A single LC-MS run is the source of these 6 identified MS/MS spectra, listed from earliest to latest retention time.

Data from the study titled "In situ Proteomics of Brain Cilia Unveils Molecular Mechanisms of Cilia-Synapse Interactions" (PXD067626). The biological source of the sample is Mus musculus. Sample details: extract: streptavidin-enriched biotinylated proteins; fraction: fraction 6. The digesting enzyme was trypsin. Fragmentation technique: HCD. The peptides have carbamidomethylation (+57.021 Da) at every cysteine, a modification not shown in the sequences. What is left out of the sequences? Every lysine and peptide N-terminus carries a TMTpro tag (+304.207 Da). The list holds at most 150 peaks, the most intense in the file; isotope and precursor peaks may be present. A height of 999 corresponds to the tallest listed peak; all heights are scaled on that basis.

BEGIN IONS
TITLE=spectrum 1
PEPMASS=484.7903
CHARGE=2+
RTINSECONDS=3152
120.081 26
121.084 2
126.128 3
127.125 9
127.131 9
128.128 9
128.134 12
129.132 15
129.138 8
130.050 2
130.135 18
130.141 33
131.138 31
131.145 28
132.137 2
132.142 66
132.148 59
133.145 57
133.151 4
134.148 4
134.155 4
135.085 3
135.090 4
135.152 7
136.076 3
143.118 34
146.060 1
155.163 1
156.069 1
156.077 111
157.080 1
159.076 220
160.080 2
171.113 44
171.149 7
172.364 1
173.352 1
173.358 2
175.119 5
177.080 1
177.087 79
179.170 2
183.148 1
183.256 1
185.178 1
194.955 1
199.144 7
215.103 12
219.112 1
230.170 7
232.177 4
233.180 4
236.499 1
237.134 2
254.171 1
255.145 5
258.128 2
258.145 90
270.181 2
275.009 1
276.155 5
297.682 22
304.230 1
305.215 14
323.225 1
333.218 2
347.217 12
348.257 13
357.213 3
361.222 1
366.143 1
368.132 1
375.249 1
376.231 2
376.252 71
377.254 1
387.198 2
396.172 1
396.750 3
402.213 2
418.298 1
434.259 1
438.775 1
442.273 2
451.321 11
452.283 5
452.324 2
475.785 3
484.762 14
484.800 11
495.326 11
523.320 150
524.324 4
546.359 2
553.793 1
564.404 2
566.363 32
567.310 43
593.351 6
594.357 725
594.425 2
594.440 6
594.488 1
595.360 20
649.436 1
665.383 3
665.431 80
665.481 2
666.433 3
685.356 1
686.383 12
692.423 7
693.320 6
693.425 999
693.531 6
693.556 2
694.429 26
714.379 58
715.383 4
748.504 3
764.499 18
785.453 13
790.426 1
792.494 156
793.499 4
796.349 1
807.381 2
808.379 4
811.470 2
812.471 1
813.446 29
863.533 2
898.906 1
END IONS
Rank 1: AFAVVAS (prob. 98%)
Intensity explained: 86%
Ions assigned: {"120.08": "imm F", "121.08": "imm F M+1", "126.13": "tag reporter", "127.13": "tag reporter", "127.13": "tag reporter", "128.13": "tag reporter", "128.13": "tag reporter", "129.13": "tag reporter", "129.14": "tag reporter", "130.14": "tag reporter", "130.14": "tag reporter", "131.14": "tag reporter", "131.15": "tag reporter", "132.14": "tag reporter", "132.14": "tag reporter", "132.15": "tag reporter", "133.15": "tag reporter", "133.15": "tag reporter", "134.15": "tag reporter", "134.16": "tag reporter", "135.15": "tag reporter", "143.12": "int(AV-CO)", "159.08": "y2-H2O", "160.08": "y2-H2O M+1", "171.11": "int(AV)", "171.15": "int(VV-CO)", "177.09": "y2", "199.14": "int(VV)", "219.11": "int(FA)", "258.15": "y3-H2O", "270.18": "int(AVV)", "276.16": "y3", "305.22": "cleaved tag", "348.26": "a1", "357.21": "y4-H2O", "376.25": "b1", "377.25": "b1 M+1", "475.79": "precursor-H2O 2+", "495.33": "a2", "523.32": "b2", "524.32": "b2 M+1", "566.36": "a3", "594.36": "b3", "665.43": "a4", "666.43": "a4 M+1", "693.43": "b4", "694.43": "b4 M+1", "764.50": "a5", "792.49": "b5", "793.50": "b5 M+1", "863.53": "b6"}

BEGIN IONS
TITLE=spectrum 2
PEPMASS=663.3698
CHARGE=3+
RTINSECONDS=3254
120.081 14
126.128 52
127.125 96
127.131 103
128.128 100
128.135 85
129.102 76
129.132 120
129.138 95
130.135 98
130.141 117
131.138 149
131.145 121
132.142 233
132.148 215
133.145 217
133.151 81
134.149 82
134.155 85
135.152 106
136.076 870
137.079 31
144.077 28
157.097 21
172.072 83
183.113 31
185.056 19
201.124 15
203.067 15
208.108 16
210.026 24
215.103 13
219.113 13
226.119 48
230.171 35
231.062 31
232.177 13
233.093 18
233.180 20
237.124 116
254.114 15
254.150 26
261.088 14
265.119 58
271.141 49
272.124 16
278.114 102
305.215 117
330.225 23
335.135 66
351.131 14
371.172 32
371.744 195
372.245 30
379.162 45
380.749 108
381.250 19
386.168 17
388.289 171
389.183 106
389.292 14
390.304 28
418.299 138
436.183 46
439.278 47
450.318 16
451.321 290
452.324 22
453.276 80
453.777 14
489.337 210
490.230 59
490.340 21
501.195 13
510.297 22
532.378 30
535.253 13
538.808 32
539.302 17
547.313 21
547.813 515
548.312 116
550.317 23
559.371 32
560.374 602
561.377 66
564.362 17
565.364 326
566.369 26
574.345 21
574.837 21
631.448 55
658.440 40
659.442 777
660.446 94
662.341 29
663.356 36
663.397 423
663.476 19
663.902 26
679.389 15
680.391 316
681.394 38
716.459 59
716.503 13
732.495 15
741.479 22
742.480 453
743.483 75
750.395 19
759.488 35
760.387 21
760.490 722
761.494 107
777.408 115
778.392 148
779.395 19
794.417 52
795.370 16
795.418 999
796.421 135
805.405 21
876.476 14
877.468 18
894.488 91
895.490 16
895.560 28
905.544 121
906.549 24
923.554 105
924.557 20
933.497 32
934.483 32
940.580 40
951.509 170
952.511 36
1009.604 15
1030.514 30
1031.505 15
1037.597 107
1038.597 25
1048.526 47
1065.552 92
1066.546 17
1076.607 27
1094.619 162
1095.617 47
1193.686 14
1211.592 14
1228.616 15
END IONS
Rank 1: LAAVTYNGVDN(+0.98)NK (prob. 98%)
Intensity explained: 79%
Ions assigned: {"126.13": "tag reporter", "127.13": "tag reporter", "127.13": "tag reporter", "128.13": "tag reporter", "128.14": "tag reporter", "129.10": "int(GV-CO)", "129.13": "tag reporter", "129.14": "tag reporter", "130.14": "tag reporter", "130.14": "tag reporter", "131.14": "tag reporter", "131.15": "tag reporter", "132.14": "tag reporter", "132.15": "tag reporter", "133.15": "tag reporter", "133.15": "tag reporter", "134.15": "tag reporter", "134.16": "tag reporter", "135.15": "tag reporter", "136.08": "imm Y", "137.08": "imm Y M+1", "144.08": "int(NG-CO)", "157.10": "int(GV)", "172.07": "int(NG)", "183.11": "int(VT-H2O)", "201.12": "int(VT)", "203.07": "int(DN(+0.98)-CO)", "215.10": "int(VD)", "231.06": "int(DN(+0.98))", "237.12": "int(TY-CO)", "265.12": "int(TY)", "271.14": "int(NGV)", "272.12": "int(GVD)", "278.11": "int(YN)", "305.22": "cleaved tag", "335.14": "int(YNG)", "379.16": "int(TYN)", "386.17": "int(NGVD)", "390.30": "a1", "418.30": "b1", "436.18": "int(TYNG)", "451.32": "y1", "452.32": "y1 M+1", "489.34": "b2", "490.34": "b2 M+1", "532.38": "a3", "560.37": "b3", "561.38": "b3 M+1", "565.36": "y2", "566.37": "y2 M+1", "631.45": "a4", "659.44": "b4", "660.45": "b4 M+1", "680.39": "y3", "681.39": "y3 M+1", "732.50": "a5", "742.48": "b5-H2O", "743.48": "b5-H2O M+1", "750.40": "y11 2+", "760.49": "b5", "761.49": "b5 M+1", "777.41": "y4-H2O", "778.39": "y4-NH3", "779.40": "y4-NH3 M+1", "795.42": "y4", "796.42": "y4 M+1", "876.48": "y5-H2O", "877.47": "y5-NH3", "894.49": "y5", "895.49": "y5 M+1", "895.56": "a6", "905.54": "b6-H2O", "906.55": "b6-H2O M+1", "923.55": "b6", "924.56": "b6 M+1", "933.50": "y6-H2O", "934.48": "y6-NH3", "951.51": "y6", "952.51": "y6 M+1", "1009.60": "a7", "1037.60": "b7", "1038.60": "b7 M+1", "1048.53": "y7-NH3", "1065.55": "y7", "1066.55": "y7 M+1", "1076.61": "b8-H2O", "1094.62": "b8", "1095.62": "b8 M+1", "1193.69": "b9", "1211.59": "y8-NH3", "1228.62": "y8"}

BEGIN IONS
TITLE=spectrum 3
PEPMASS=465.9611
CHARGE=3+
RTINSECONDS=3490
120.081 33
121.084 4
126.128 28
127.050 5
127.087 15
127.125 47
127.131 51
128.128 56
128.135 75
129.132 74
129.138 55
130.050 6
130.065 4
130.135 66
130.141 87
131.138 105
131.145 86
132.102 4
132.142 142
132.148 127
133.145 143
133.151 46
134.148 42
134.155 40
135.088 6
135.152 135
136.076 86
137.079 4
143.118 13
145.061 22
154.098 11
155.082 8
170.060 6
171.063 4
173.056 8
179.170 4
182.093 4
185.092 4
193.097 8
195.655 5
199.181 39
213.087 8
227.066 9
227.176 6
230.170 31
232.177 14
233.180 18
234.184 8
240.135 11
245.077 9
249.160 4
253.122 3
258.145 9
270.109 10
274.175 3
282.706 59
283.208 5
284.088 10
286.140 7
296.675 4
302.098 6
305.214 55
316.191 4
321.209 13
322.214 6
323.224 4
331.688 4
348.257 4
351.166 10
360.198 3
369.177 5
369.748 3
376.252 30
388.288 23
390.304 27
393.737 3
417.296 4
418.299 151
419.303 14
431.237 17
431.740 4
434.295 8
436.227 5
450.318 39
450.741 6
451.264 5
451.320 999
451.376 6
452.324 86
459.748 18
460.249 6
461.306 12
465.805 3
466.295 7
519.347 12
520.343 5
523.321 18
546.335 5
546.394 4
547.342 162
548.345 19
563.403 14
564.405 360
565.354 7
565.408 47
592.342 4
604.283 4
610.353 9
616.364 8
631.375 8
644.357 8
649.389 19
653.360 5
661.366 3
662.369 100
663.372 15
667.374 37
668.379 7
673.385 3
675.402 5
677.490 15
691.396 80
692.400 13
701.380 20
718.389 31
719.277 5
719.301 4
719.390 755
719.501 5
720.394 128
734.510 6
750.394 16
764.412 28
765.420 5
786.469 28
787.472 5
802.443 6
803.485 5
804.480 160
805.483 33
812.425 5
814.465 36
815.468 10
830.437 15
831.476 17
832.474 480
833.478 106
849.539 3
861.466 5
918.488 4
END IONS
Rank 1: LEDGLIK (prob. 99%)
Intensity explained: 85%
Ions assigned: {"126.13": "tag reporter", "127.13": "tag reporter", "127.13": "tag reporter", "128.13": "tag reporter", "128.14": "tag reporter", "129.13": "tag reporter", "129.14": "tag reporter", "130.14": "tag reporter", "130.14": "tag reporter", "131.14": "tag reporter", "131.15": "tag reporter", "132.14": "tag reporter", "132.15": "tag reporter", "133.15": "tag reporter", "133.15": "tag reporter", "134.15": "tag reporter", "134.16": "tag reporter", "135.15": "tag reporter", "145.06": "int(DG-CO)", "173.06": "int(DG)", "199.18": "int(LI-CO)", "227.07": "int(ED-H2O)", "227.18": "int(LI)", "245.08": "int(ED)", "282.71": "y2 2+", "283.21": "y2 2+ M+1", "284.09": "int(EDG-H2O)", "286.14": "int(DGL)", "302.10": "int(EDG)", "305.21": "cleaved tag", "390.30": "a1", "418.30": "b1", "419.30": "b1 M+1", "434.30": "y1-NH3", "451.32": "y1", "452.32": "y1 M+1", "519.35": "a2", "546.39": "y2-H2O", "547.34": "b2", "548.35": "b2 M+1", "564.41": "y2", "565.41": "y2 M+1", "644.36": "b3-H2O", "662.37": "b3", "663.37": "b3 M+1", "677.49": "y3", "691.40": "a4", "692.40": "a4 M+1", "701.38": "b4-H2O", "719.39": "b4", "720.39": "b4 M+1", "734.51": "y4", "804.48": "a5", "805.48": "a5 M+1", "814.47": "b5-H2O", "815.47": "b5-H2O M+1", "832.47": "b5", "833.48": "b5 M+1", "849.54": "y5"}

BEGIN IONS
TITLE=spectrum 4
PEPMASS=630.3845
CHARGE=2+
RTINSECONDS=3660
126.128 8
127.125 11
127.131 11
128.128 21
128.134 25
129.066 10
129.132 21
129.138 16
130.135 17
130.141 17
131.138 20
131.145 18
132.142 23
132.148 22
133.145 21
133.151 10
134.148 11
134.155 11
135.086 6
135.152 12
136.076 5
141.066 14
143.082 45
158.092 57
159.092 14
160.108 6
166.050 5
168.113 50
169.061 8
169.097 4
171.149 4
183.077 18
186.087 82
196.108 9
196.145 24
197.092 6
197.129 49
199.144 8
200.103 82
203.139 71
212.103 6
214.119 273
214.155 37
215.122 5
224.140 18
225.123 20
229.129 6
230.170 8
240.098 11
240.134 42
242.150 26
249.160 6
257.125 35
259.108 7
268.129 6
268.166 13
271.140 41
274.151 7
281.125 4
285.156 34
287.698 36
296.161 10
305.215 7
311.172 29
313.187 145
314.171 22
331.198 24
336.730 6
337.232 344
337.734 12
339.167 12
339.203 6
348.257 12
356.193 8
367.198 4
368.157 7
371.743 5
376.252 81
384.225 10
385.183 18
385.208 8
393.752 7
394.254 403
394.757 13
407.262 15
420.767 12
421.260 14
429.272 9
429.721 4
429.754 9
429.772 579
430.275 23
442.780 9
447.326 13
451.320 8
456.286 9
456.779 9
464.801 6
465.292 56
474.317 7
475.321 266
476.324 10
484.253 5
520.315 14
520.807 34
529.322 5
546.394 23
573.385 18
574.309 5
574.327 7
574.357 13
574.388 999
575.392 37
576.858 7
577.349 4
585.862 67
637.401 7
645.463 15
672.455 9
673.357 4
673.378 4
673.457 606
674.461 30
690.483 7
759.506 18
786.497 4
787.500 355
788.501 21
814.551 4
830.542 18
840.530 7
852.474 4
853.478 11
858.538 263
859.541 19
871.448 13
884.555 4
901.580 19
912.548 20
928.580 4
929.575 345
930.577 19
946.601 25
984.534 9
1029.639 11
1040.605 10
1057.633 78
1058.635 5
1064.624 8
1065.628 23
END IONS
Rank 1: AVVVNAAQLA (prob. 99%)
Intensity explained: 66%
Ions assigned: {"126.13": "tag reporter", "127.13": "tag reporter", "127.13": "tag reporter", "128.13": "tag reporter", "128.13": "tag reporter", "129.13": "tag reporter", "129.14": "tag reporter", "130.14": "tag reporter", "130.14": "tag reporter", "131.14": "tag reporter", "131.15": "tag reporter", "132.14": "tag reporter", "132.15": "tag reporter", "133.15": "tag reporter", "133.15": "tag reporter", "134.15": "tag reporter", "134.16": "tag reporter", "135.15": "tag reporter", "143.08": "int(AA)", "158.09": "int(NA-CO)", "171.15": "int(VV-CO)", "186.09": "int(NA)", "199.14": "int(VV)", "200.10": "int(AQ)", "203.14": "y2", "214.12": "int(VN)", "214.16": "int(QL-CO)", "215.12": "int(VN) M+1", "242.15": "int(QL)", "257.13": "int(NAA)", "271.14": "int(AAQ)", "285.16": "int(VNA)", "305.22": "cleaved tag", "313.19": "y3-H2O", "314.17": "y3-NH3", "331.20": "y3", "348.26": "a1", "356.19": "int(VNAA)", "376.25": "b1", "384.23": "y4-H2O", "385.18": "int(NAAQ)", "385.21": "y4-NH3", "447.33": "a2", "475.32": "b2", "476.32": "b2 M+1", "546.39": "a3", "574.39": "b3", "575.39": "b3 M+1", "645.46": "a4", "673.46": "b4", "674.46": "b4 M+1", "759.51": "a5", "787.50": "b5", "788.50": "b5 M+1", "830.54": "a6", "840.53": "b6-H2O", "858.54": "b6", "859.54": "b6 M+1", "901.58": "a7", "912.55": "b7-NH3", "929.58": "b7", "930.58": "b7 M+1", "1029.64": "a8", "1040.61": "b8-NH3", "1057.63": "b8", "1058.64": "b8 M+1"}

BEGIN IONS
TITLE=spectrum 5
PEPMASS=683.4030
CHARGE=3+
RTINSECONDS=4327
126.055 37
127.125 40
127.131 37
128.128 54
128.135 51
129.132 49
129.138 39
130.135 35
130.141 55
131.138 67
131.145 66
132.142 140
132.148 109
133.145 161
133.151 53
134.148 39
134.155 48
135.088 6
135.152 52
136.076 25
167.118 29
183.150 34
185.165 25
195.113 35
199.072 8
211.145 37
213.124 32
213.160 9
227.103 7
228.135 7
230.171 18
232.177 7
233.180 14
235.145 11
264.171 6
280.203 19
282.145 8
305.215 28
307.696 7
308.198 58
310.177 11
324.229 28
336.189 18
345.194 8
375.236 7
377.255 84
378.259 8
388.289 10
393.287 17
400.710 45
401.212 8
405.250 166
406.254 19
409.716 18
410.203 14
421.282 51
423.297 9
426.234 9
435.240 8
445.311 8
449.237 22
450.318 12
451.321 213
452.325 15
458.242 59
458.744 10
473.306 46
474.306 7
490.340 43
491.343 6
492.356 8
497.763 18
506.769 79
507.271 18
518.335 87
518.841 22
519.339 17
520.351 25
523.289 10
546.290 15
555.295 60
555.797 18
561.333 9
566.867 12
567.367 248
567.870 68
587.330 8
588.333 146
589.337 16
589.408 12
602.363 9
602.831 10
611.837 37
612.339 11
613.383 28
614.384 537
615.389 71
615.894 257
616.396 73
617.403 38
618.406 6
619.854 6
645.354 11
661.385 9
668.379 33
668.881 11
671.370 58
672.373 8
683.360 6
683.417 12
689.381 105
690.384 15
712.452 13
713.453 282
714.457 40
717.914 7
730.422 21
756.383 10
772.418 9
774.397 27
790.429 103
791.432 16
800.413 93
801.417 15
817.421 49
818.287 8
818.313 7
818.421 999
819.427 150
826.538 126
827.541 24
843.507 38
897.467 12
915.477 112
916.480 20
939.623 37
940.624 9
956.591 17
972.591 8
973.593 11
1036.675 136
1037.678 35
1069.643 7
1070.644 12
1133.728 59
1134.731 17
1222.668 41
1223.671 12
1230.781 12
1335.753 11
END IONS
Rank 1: PADTEPPPLLVYK (prob. 99%)
Intensity explained: 83%
Ions assigned: {"127.13": "tag reporter", "127.13": "tag reporter", "128.13": "tag reporter", "128.14": "tag reporter", "129.13": "tag reporter", "129.14": "tag reporter", "130.14": "tag reporter", "130.14": "tag reporter", "131.14": "tag reporter", "131.15": "tag reporter", "132.14": "tag reporter", "132.15": "tag reporter", "133.15": "tag reporter", "133.15": "tag reporter", "134.15": "tag reporter", "134.16": "tag reporter", "135.15": "tag reporter", "136.08": "imm Y", "167.12": "int(PP-CO)", "183.15": "int(PL-CO)", "185.17": "int(LV-CO)", "195.11": "int(PP)", "211.15": "int(PL)", "213.16": "int(LV)", "227.10": "int(EP)", "305.22": "cleaved tag", "307.70": "y2 2+", "308.20": "int(PPL)", "324.23": "int(PLL)", "405.25": "int(PPPL)", "406.25": "int(PPPL) M+1", "421.28": "int(PPLL)", "423.30": "int(PLLV)", "445.31": "a2", "451.32": "y1", "452.33": "y1 M+1", "473.31": "b2", "474.31": "b2 M+1", "518.34": "int(PPPLL)", "519.34": "int(PPPLL) M+1", "520.35": "int(PPLLV)", "567.37": "y7 2+", "567.87": "y7 2+ M+1", "588.33": "b3", "589.34": "b3 M+1", "614.38": "y2", "615.39": "y2 M+1", "615.89": "y8 2+", "616.40": "y8 2+ M+1", "617.40": "int(PPPLLV)", "618.41": "int(PPPLLV) M+1", "661.39": "a4", "671.37": "b4-H2O", "672.37": "b4-H2O M+1", "683.42": "int(PPLLVY)", "689.38": "b4", "690.38": "b4 M+1", "713.45": "y3", "714.46": "y3 M+1", "790.43": "a5", "791.43": "a5 M+1", "800.41": "b5-H2O", "801.42": "b5-H2O M+1", "818.42": "b5", "819.43": "b5 M+1", "826.54": "y4", "827.54": "y4 M+1", "897.47": "b6-H2O", "915.48": "b6", "916.48": "b6 M+1", "939.62": "y5", "940.62": "y5 M+1", "1036.68": "y6", "1037.68": "y6 M+1", "1133.73": "y7", "1134.73": "y7 M+1", "1222.67": "b9", "1223.67": "b9 M+1", "1230.78": "y8", "1335.75": "b10"}

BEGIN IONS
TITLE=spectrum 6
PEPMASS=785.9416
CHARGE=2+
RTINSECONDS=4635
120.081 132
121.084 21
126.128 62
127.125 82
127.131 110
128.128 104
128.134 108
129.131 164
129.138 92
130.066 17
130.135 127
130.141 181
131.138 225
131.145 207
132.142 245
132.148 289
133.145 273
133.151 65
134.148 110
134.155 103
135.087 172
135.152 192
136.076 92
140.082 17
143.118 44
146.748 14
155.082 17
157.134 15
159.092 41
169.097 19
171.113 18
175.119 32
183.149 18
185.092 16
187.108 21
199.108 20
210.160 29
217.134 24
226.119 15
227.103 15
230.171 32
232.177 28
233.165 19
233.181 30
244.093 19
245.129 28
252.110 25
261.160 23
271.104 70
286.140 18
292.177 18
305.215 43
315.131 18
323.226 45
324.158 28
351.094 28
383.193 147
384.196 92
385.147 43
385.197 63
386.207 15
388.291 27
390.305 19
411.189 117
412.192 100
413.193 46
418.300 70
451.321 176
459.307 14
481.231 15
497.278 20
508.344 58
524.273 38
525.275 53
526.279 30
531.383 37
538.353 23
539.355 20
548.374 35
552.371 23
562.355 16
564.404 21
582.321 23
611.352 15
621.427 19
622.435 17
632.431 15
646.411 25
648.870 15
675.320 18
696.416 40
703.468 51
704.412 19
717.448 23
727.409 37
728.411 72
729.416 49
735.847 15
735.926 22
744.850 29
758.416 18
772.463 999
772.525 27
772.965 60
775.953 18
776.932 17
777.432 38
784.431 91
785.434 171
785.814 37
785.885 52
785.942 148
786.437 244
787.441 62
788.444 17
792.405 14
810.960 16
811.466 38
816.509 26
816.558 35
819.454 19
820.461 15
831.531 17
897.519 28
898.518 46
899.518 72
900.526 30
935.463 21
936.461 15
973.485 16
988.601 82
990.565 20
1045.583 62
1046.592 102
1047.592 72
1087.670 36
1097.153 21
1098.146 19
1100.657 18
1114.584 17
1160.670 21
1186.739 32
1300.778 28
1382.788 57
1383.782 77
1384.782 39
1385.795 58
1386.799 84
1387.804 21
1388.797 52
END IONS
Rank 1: LITAIGDVVNHD (prob. 85%)
Intensity explained: 41%
Ions assigned: {"126.13": "tag reporter", "127.13": "tag reporter", "127.13": "tag reporter", "128.13": "tag reporter", "128.13": "tag reporter", "129.13": "tag reporter", "129.14": "tag reporter", "130.14": "tag reporter", "130.14": "tag reporter", "131.14": "tag reporter", "131.15": "tag reporter", "132.14": "tag reporter", "132.15": "tag reporter", "133.15": "tag reporter", "133.15": "tag reporter", "134.15": "tag reporter", "134.16": "tag reporter", "135.15": "tag reporter", "271.10": "y2", "305.22": "cleaved tag", "385.15": "y3", "390.31": "a1", "418.30": "b1", "531.38": "b2", "632.43": "b3", "703.47": "b4", "776.93": "precursor-H2O 2+", "777.43": "precursor-NH3 2+", "785.94": "precursor 2+", "786.44": "precursor 2+ M+1", "816.56": "b5", "988.60": "b7", "1087.67": "b8", "1186.74": "b9", "1300.78": "b10"}